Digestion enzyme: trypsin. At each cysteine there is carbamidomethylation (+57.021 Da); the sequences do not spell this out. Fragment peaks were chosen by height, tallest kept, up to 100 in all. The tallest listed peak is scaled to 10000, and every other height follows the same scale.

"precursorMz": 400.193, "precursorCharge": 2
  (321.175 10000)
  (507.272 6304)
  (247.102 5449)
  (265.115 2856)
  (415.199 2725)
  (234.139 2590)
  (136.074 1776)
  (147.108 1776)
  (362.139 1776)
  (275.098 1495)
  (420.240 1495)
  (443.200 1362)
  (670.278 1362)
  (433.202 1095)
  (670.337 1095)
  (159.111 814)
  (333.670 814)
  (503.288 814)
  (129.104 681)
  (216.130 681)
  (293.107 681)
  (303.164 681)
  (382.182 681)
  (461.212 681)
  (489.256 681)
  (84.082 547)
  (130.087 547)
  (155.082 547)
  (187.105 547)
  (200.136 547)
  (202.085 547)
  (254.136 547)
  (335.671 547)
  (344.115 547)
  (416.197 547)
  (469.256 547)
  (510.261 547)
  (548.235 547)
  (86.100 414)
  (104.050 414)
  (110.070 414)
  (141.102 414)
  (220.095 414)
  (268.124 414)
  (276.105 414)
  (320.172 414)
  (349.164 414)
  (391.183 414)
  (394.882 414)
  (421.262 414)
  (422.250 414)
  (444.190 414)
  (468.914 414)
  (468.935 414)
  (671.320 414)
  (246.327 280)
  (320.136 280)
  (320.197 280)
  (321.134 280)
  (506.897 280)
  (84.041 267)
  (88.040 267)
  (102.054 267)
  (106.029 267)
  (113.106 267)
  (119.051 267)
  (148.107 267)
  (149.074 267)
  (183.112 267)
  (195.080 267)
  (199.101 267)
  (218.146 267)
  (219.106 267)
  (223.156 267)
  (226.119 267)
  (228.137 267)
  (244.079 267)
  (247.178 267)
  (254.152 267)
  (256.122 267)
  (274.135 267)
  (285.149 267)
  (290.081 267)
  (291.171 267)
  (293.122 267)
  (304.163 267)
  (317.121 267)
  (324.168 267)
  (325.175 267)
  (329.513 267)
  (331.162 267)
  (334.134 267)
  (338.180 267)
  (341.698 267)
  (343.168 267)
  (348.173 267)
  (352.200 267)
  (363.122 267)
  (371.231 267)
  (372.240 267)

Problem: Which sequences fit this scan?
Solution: {"EYSVSSK": "99%"}

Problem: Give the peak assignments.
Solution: immonium E-H2O at 84.04 | immonium K-NH3 at 84.08 | a1 at 102.05 | y1-H2O at 129.10 | y1-NH3 at 130.09 | immonium Y at 136.07 | y1 at 147.11 | int. SV-CO at 159.11 | int. SV at 187.11 | y2-H2O at 216.13 | y2 at 234.14 | y5^2 at 254.14 | int. SVS-H2O at 256.12 | a2 at 265.12 | int. SVS at 274.14 | b2-H2O at 275.10 | b2-H2O 13C at 276.11 | b2 at 293.11 | y3-H2O at 303.16 | y3-H2O 13C at 304.16 | y3 at 321.18 | y6^2 at 335.67 | b3-H2O at 362.14 | precursor-H2O^2 at 391.18 | y4 at 420.24 | b4-H2O at 461.21 | y5-H2O at 489.26 | y5 at 507.27 | b5-H2O at 548.24 | y6 at 670.34